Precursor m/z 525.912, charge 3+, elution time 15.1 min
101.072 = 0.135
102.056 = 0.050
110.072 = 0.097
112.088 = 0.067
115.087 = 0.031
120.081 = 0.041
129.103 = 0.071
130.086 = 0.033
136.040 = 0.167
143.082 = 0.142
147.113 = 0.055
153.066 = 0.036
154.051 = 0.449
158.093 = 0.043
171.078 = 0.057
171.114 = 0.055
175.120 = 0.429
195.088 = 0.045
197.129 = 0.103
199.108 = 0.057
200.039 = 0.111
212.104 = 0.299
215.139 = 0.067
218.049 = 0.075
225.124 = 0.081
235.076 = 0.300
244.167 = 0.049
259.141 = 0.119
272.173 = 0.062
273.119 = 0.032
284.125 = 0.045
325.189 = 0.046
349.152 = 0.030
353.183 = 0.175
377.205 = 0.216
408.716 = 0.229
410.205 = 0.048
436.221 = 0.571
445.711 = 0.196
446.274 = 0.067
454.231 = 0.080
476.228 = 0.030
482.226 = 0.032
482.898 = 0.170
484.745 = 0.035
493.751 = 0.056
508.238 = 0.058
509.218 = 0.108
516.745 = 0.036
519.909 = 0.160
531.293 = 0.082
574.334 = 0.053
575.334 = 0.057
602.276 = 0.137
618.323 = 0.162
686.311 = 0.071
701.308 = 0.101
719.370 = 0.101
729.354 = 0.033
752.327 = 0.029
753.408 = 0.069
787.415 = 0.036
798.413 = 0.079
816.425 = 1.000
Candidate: ESRPSEEREWDR
How sure: 0.90
Calculated mass: 1574.7073 Da
Explained intensity: 19%
Protein's organism: Homo sapiens
Stretches of unproven order: S2-R3, P4-E6, E7-E9, W10-D11
Assigned peaks: a1 = 102.056; imm. R-17 = 112.088; y1-17 = 158.093; y1 = 175.120; y2-17 = 273.119; y6(2+) = 445.711; y3 = 476.228; y11(3+) = 482.898; p-18(3+) = 519.909; y9(2+) = 602.276; b6 = 686.311; b11(2+) = 701.308

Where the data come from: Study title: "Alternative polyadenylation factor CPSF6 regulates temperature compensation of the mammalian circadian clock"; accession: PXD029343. Sample species: Homo sapiens. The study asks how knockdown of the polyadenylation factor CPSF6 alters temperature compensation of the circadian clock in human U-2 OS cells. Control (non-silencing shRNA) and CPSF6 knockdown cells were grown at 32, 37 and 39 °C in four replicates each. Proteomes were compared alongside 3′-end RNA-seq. Experimental condition: strain: U-2 OS; material: cells. The protease here was trypsin. Which instrument and fragmentation? Q Exactive HF and HCD.